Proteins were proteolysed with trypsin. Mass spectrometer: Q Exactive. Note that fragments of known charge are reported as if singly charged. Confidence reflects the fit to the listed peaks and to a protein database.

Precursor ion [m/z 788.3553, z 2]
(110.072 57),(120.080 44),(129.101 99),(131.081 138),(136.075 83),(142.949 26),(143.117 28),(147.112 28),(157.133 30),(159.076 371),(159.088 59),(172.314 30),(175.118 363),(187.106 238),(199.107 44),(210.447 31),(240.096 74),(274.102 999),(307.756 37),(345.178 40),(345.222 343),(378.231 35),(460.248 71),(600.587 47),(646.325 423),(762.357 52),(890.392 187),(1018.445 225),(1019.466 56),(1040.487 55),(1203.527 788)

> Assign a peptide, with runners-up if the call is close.
1. SADVGQQEDWDAVR	99%

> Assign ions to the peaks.
a2 131.081; b2 159.076; immonium W 159.088; y1 175.118; b3 274.102; y3 345.222; y4 460.248; y5 646.325; y7 890.392; y8 1018.445; y10 1203.527

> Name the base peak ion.
The ion b3 gives the peak at m/z 274.102; it corresponds to the first 3 residues (SAD), charge 1+.

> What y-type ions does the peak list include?
y1, y3, y4, y5, y7, y8 and y10.

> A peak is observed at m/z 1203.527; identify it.
m/z 1203.527 is due to y10, that is, the last 10 residues (GQQEDWDAVR), charge 1+.